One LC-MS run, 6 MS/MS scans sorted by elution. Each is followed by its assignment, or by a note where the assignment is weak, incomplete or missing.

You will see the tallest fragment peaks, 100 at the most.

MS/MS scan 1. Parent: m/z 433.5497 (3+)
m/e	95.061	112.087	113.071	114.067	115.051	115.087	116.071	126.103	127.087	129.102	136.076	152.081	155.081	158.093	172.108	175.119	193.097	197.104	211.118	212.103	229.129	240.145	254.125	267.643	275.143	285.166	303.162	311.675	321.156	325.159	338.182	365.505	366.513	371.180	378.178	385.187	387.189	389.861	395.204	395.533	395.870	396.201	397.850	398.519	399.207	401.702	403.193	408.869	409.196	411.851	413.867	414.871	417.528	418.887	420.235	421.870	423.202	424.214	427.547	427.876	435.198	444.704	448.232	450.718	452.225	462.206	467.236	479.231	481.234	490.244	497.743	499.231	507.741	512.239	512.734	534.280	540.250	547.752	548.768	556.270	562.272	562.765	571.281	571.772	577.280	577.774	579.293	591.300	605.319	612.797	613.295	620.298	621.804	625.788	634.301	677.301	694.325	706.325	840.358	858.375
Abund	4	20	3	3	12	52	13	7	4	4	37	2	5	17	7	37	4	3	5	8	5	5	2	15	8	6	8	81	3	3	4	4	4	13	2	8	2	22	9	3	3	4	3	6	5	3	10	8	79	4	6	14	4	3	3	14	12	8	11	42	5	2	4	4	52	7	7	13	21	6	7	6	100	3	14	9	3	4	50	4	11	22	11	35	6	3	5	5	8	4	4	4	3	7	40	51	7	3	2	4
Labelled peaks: 175.119 y1 +R, 338.182 y2 +Y, 395.204 y3 +G, 452.225 y4 +G, 311.675 y5(2+) +R(+14.02), 450.718 y7(2+) +YD, 479.231 y8(2+) +G, 507.741 y9(2+) +G, 395.533 y10(3+) +R(+14.02), 115.051 b2 +GG, 285.166 b3 +R(+14.02), 399.207 b5 +GG, 562.272 b6 +Y, 677.301 b7 +D, 424.214 b8(2+) +R(+14.02), 481.234 b10(2+) +GG, 562.765 b11(2+) +Y, 158.093 y1-NH3, 321.156 y2-NH3, 378.178 y3-NH3, 435.198 y4-NH3, 605.319 y5-NH3, 303.162 y5-NH3(2+), 499.231 y9-NH3(2+), 612.797 y11-NH3(2+), 325.159 b4-NH3, 534.280 a6, 427.547 precursor-H2O(3+), 427.876 precursor-NH3(3+), 448.232 internal R(+14.02)GGY, 112.087 immonium R-NH3, 136.076 immonium Y, 395.870 y10(3+) isotope, 396.201 y10(3+) 2nd isotope, 613.295 y11-NH3(2+) isotope
ID: GGR(+14.02)GGYDR(+14.02)GGYR [highly likely]
Calculated mass: 1297.6276 Da
Species: Homo sapiens
Precursor neutral mass: 1297.627 Da

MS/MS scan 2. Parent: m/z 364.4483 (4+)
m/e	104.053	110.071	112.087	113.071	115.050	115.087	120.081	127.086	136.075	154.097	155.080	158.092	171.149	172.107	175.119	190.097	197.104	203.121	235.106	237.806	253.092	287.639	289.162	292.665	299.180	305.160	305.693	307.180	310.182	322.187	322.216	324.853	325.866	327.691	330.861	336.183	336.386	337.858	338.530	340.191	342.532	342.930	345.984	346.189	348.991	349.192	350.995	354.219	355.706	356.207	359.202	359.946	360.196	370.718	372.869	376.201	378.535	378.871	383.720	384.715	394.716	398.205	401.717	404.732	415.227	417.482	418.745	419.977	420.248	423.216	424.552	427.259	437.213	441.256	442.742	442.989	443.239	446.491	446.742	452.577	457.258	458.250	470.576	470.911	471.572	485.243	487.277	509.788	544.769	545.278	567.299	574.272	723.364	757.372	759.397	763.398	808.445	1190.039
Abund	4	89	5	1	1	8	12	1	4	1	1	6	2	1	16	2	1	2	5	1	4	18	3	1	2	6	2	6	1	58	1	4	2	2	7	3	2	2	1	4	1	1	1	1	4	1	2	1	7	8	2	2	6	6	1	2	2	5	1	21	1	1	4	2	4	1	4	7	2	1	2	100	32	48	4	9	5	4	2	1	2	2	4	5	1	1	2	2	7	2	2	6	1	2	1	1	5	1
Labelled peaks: 175.119 y1 +R, 322.187 y2 +F, 437.213 y3 +D, 574.272 y4 +H, 287.639 y4(2+), 299.180 b3 +R(+28.03)GG, 356.207 b4 +G, 327.691 b7(2+) +GGR(+28.03), 237.806 b8(3+) +G, 384.715 b9(2+) +G, 441.256 b10(2+) +L, 509.788 b11(2+) +H, 340.191 b11(3+), 567.299 b12(2+) +D, 378.535 b12(3+), 158.092 y1-NH3, 305.160 y2-NH3, 113.071 b2-NH3(2+), 376.201 b9-NH3(2+), 359.946 precursor-H2O(4+), 360.196 precursor-NH3(4+), 115.050 internal GG, 253.092 internal HD, 110.071 immonium H, 112.087 immonium R-NH3, 120.081 immonium F
ID: R(+28.03)GGGGGR(+28.03)GGLHDFR [more likely than not]
Precursor neutral mass: 1453.764 Da

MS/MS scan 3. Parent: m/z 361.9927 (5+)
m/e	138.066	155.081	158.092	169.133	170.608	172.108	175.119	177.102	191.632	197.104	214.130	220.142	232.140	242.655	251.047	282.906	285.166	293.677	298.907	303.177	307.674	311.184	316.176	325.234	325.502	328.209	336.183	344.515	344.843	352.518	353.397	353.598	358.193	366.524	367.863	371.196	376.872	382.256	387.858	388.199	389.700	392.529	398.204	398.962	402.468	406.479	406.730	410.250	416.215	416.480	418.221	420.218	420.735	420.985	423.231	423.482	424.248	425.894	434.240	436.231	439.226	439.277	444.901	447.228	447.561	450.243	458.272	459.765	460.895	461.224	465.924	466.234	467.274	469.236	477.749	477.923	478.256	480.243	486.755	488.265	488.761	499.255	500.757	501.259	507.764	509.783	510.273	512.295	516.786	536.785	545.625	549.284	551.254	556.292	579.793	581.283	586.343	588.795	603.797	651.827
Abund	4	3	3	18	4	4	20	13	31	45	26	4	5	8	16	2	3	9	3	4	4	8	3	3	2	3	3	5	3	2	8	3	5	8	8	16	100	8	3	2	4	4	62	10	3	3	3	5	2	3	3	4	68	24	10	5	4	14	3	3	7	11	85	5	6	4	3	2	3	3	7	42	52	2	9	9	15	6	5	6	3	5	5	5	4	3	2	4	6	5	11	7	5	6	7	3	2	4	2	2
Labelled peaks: 175.119 y1 +R, 551.254 y5, 398.204 y10(3+), 447.228 y11(3+) +F, 466.234 y12(3+) +G, 499.255 y13(3+) +V, 214.130 b2 +GR, 311.184 b3 +P, 410.250 b4 +V, 467.274 b5 +G, 307.674 b6(2+) +F, 507.764 b9(2+) +PM(+15.99)R, 158.092 y1-NH3, 388.199 y7-NH3(2+), 197.104 b2-NH3, 450.243 b5-NH3, 382.256 a4, 439.277 a5, 447.561 y11(3+) isotope
ID: GRPVGFPM(+15.99)RGR(+28.03)GGFDR [about even]; alternatively GRPVGFPM(+15.99)R(+28.03)GRGGFDR [less likely]
The site of the modification is ambiguous.
Species: Homo sapiens
Precursor neutral mass: 1804.927 Da

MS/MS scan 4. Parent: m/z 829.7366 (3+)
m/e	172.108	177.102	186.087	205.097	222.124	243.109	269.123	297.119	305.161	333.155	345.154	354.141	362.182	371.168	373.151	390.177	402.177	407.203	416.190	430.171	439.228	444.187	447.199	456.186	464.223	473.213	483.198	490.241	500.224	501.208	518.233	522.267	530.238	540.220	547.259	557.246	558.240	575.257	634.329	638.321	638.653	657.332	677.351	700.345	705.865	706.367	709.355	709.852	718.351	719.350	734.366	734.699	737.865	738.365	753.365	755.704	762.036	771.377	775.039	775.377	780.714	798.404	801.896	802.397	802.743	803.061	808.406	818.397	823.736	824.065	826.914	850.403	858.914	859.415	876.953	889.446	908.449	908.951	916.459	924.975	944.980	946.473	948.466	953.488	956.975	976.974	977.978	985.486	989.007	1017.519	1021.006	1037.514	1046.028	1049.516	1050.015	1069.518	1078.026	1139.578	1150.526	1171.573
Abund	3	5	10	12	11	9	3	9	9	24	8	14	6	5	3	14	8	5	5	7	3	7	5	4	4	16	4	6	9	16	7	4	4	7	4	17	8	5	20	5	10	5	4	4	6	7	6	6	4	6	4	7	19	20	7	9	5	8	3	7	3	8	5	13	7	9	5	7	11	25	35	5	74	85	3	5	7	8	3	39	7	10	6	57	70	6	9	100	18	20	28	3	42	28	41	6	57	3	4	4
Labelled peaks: 634.329 y6, 889.446 y9 +PGT, 946.473 y10 +G, 547.259 y11(2+) +M(+15.99), 1150.526 y12 +G, 709.355 y14(2+) +PR(+14.02), 737.865 y15(2+) +G, 801.896 y16(2+) +Q, 858.914 y18(2+) +GG, 908.449 y19(2+) +V, 956.975 y20(2+) +P, 985.486 y21(2+) +G, 1021.006 y22(2+) +A, 1049.516 y23(2+) +G, 1078.026 y24(2+) +G, 780.714 y26(3+) +GQ, 205.097 b2 +FG, 333.155 b3 +Q, 390.177 b4 +G, 447.199 b5 +G, 518.233 b6 +A, 575.257 b7 +G, 771.377 b9 +PV, 172.108 y1-NH3, 718.351 y7-NH3, 775.377 y8-NH3, 677.351 y14-CH4SO(2+), 700.345 y14-H2O(2+), 705.865 y15-CH4SO(2+), 826.914 y18-CH4SO(2+), 850.403 y18-NH3(2+), 924.975 y20-CH4SO(2+), 948.466 y20-NH3(2+), 953.488 y21-CH4SO(2+), 976.974 y21-NH3(2+), 989.007 y22-CH4SO(2+), 1017.519 y23-CH4SO(2+), 1046.028 y24-CH4SO(2+), 1069.518 y24-NH3(2+), 373.151 b4-NH3, 430.171 b5-NH3, 500.224 b6-H2O, 501.208 b6-NH3, 557.246 b7-H2O, 753.365 b9-H2O, 177.102 a2, 305.161 a3, 362.182 a4, 490.241 a6, 808.406 precursor-CH4SO(3+), 823.736 precursor-H2O(3+), 824.065 precursor-NH3(3+), 186.087 internal GQ, 243.109 internal GQG, 439.228 internal PVGGQ, 706.367 y15-CH4SO(2+) isotope, 709.852 y14(2+) isotope, 738.365 y15(2+) isotope, 859.415 y18(2+) isotope, 908.951 y19(2+) isotope, 1050.015 y23(2+) isotope
ID: FGQGGAGPVGGQGPR(+14.02)GM(+15.99)GPGTPAGYGR(+14.02) [highly likely]
Calculated mass: 2486.1873 Da
Species: Homo sapiens
Precursor neutral mass: 2486.188 Da

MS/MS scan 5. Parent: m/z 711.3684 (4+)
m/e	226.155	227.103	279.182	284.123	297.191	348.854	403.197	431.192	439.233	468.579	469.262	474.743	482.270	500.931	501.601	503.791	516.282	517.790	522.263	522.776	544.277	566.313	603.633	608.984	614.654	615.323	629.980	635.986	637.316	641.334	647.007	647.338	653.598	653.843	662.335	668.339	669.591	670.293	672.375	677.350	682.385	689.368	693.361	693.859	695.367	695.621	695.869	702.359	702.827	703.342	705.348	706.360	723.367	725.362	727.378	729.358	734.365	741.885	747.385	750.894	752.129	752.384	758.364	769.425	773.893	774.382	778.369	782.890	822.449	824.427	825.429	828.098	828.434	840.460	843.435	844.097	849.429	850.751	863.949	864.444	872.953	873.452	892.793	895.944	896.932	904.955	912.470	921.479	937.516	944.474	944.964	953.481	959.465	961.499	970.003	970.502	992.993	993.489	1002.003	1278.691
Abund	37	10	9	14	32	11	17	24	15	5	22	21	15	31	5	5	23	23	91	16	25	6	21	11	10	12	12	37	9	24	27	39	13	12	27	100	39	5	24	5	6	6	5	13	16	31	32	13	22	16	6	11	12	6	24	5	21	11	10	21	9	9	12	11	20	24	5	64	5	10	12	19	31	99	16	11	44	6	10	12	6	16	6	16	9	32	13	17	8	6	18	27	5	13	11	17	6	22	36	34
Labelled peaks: 522.776 y10(2+), 348.854 y10(3+), 637.316 y13(2+) +GGD, 734.365 y15(2+) +PP, 782.890 y16(2+) +P, 522.263 y16(3+), 904.955 y18(2+) +PF, 603.633 y18(3+), 953.481 y19(2+) +P, 635.986 y19(3+), 1002.003 y20(2+) +P, 668.339 y20(3+), 849.429 y25(3+), 297.191 b3 +APK, 727.378 b7, 840.460 b8 +L, 937.516 b9 +P, 469.262 b9(2+), 517.790 b10(2+) +P, 566.313 b11(2+) +P, 1278.691 b12 +F, 725.362 y15-H2O(2+), 750.894 y16-CH4SO(2+), 773.893 y16-H2O(2+), 774.382 y16-NH3(2+), 872.953 y18-CH4SO(2+), 895.944 y18-H2O(2+), 921.479 y19-CH4SO(2+), 944.474 y19-H2O(2+), 944.964 y19-NH3(2+), 970.003 y20-CH4SO(2+), 992.993 y20-H2O(2+), 993.489 y20-NH3(2+), 279.182 b3-H2O, 822.449 b8-H2O, 695.367 precursor-CH4SO(4+), 226.155 internal PK, 227.103 internal PE, 284.123 internal PEG, 431.192 internal PEGF, 439.233 internal PPPF, 544.277 internal PEGFL, 641.334 internal PEGFLP, 695.621 precursor-CH4SO(4+) isotope, 695.869 precursor-CH4SO(4+) 2nd isotope, 970.502 y20-CH4SO(2+) isotope
ID: APKPEGFLPPPFPPPGGDR(+28.03)GRGGPGGM(+15.99)R [less likely]; alternatively APKPEGFLPPPFPPPGGDRGR(+28.03)GGPGGM(+15.99)R [less likely]
The site of the modification is ambiguous.
Precursor neutral mass: 2841.444 Da

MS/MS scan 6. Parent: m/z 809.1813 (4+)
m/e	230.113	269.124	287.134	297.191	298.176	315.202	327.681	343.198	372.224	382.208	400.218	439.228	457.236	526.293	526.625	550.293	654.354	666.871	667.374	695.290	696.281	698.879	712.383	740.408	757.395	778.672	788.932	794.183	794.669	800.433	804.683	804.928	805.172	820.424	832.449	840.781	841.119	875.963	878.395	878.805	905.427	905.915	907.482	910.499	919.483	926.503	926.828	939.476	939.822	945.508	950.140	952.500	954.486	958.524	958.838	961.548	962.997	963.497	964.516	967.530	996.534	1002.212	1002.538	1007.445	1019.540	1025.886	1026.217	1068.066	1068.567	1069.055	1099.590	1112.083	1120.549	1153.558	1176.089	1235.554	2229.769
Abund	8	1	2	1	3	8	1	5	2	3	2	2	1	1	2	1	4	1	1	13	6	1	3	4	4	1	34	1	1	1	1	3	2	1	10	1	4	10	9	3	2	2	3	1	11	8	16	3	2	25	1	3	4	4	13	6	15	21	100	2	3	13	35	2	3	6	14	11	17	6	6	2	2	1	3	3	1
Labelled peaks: 654.354 y6, 327.681 y6(2+), 961.548 y9 +PPL, 666.871 y12(2+) +SNR(+14.02), 740.408 y13(2+) +F, 788.932 y14(2+) +P, 526.293 y14(3+), 832.449 y15(2+) +S, 875.963 y16(2+) +S, 919.483 y17(2+) +S, 962.997 y18(2+) +S, 1019.540 y19(2+) +L, 1068.066 y20(2+) +P, 712.383 y20(3+), 840.781 y23(3+) +R(+14.02)QS, 907.482 y25(3+) +SI, 926.503 y26(3+) +G, 945.508 y27(3+) +G, 964.516 y28(3+) +G, 1002.212 y29(3+) +L, 1025.886 y30(3+) +A, 230.113 b3 +GTA, 343.198 b4 +L, 400.218 b5 +G, 457.236 b6 +G, 1099.590 b12, 550.293 b12(2+), 698.879 b15(2+) +PLS, 954.486 y18-NH3(2+), 382.208 b5-H2O, 439.228 b6-H2O, 820.424 b18-H2O(2+), 315.202 a4, 372.224 a5, 804.683 precursor-H2O(4+), 804.928 precursor-NH3(4+), 298.176 internal SPL, 667.374 y12(2+) isotope, 805.172 precursor-NH3(4+) isotope, 963.497 y18(2+) isotope, 1002.538 y29(3+) isotope, 1026.217 y30(3+) isotope, 1068.567 y20(2+) isotope
ID: GTALGGGSIR(+14.02)QSPLSSSSPFSNR(+14.02)PPLPPTPSR [more likely than not]
Precursor neutral mass: 3232.696 Da

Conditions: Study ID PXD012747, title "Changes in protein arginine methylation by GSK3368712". Source species: Homo sapiens. Digestion was done with trypsin. Which fragmentation method? HCD.